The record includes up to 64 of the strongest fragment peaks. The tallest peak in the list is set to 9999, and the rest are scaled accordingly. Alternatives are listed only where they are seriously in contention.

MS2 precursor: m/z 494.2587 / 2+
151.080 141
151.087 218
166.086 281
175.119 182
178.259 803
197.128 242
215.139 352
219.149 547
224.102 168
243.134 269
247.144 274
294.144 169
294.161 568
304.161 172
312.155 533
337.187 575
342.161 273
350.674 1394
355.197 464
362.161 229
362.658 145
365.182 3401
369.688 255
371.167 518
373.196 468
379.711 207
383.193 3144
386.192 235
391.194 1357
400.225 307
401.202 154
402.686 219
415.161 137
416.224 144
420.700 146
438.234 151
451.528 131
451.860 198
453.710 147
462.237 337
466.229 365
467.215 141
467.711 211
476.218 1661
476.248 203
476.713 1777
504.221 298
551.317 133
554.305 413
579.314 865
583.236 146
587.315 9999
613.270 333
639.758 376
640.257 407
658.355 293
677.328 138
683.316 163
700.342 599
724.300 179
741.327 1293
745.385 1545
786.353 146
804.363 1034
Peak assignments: 175.119 is y1 | 197.128 is int. PV | 215.139 is a2 | 243.134 is b2 | 294.161 is y5++ | 304.161 is y2 | 312.155 is b3-H2O | 355.197 is int. SAPV | 373.196 is y7++ | 383.193 is b4-H2O | 391.194 is y3 | 401.202 is b4 | 579.314 is b6-H2O | 587.315 is y5 | 658.355 is y6 | 745.385 is y7
Matches:
#1 EISAPVSER: very strong, 99%
Chemical formula: C41H70N12O16 | Mass error: -0.4 ppm | Intensity explained: 49% | Bond coverage: 6 of 8 | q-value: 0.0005 | Protein: Transmembrane protein 35B (TMEM35B, Q8NCS4) | Location: 27-35 | Species: Homo sapiens

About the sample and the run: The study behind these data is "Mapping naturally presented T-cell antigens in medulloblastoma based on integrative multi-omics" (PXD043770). The sample material stems from Homo sapiens. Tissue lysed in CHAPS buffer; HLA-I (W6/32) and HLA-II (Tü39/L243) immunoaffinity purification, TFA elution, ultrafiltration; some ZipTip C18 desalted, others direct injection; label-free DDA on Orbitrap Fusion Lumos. Recorded for this sample: material: brain tumor tissue; clinical group: medulloblastoma; extract: HLA class I immunoprecipitation (W6/32). The samples were not digested with a protease. Note that the data were acquired on Orbitrap Fusion Lumos with CID fragmentation.